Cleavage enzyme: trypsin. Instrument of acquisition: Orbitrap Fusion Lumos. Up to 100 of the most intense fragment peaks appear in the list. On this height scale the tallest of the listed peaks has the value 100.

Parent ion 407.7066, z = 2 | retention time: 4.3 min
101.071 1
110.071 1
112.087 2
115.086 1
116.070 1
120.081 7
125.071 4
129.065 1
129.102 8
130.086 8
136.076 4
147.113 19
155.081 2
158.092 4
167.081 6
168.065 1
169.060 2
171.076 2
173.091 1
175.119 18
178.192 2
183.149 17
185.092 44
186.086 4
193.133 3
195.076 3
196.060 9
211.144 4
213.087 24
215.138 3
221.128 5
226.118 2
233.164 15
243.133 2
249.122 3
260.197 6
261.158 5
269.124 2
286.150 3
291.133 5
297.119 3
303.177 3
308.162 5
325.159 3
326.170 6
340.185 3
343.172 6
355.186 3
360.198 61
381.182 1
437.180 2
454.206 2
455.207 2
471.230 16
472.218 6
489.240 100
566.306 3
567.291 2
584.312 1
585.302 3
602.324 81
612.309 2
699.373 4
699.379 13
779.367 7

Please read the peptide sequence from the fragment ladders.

For the precursor at m/z 407.7066 in charge state 2+, the neutral mass is 813.399 Da.

Beginning at water plus a proton (19.018), read the y ions from the C-terminus:
y1 175.119: +156.101 = R
y2 303.177: +128.058 = Q
y3 360.198: +57.021 = G
y4 489.240: +129.042 = E
y5 602.324: +113.084 = L/I
y6 699.379: +97.055 = P
Gap between the last y ion and the whole peptide (MH+): 115.03 = D

For the b series, read from the N-terminus and start from a proton (1.007):
b2 213.087: +212.080 = a gap that may be D + P (this step gives no order)
b3 326.170: +113.083 = L/I

The matched peptide is DPLEGQR, calculated mass 813.398 Da. These steps cannot tell L from I.

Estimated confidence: confident, 99%
Fragment matches: y1 (175.119) | y2 (303.177) | y3 (360.198) | y4 (489.240) | y5 (602.324) | y6 (699.379) | b2 (213.087) | b3 (326.170) | y1-NH3 (158.092) | y2-NH3 (286.150) | y3-NH3 (343.172) | y4-H2O (471.230) | y4-NH3 (472.218) | y5-H2O (584.312) | y5-NH3 (585.302) | b2-H2O (195.076) | b3-H2O (308.162) | a2 (185.092) | int PL-CO (183.149) | int GQ (186.086) | int PL (211.144) | int LE-CO (215.138) | int LE (243.133) | int PLE (340.185) | Q immonium (101.071) | R-NH3 immonium (112.087)